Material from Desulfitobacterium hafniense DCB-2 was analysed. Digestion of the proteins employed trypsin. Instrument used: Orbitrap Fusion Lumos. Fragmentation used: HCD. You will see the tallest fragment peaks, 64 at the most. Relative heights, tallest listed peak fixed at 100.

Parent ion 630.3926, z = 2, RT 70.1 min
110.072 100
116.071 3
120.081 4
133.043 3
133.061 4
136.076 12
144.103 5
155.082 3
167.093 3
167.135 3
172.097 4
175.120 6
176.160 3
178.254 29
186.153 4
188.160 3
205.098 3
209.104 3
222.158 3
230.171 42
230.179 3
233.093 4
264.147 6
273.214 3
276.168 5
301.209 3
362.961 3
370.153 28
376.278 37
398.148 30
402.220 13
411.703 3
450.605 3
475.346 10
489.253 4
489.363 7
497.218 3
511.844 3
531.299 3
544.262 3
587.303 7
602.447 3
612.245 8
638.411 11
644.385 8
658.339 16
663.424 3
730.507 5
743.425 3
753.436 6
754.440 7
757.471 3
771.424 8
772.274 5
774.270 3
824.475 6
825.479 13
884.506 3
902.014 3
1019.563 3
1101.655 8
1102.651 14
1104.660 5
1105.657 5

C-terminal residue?
That is lysine (K).

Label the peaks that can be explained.
376.278: y1 +K(+229.16)
489.363: y2 +L
602.447: y3 +I
730.507: y5 +GA
402.220: b2 +(+229.16)-GD
587.303: b4 +QG
658.339: b5 +A
771.424: b6 +I
884.506: b7 +L
743.425: a6
230.171: whole tag

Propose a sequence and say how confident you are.
(+229.16)-GDQGAILK(+229.16) [0.99]

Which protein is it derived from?
UvrABC system protein C (uvrC, Q24WC0), residues 208 to 215.

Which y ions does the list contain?
y1, y2, y3 and y5.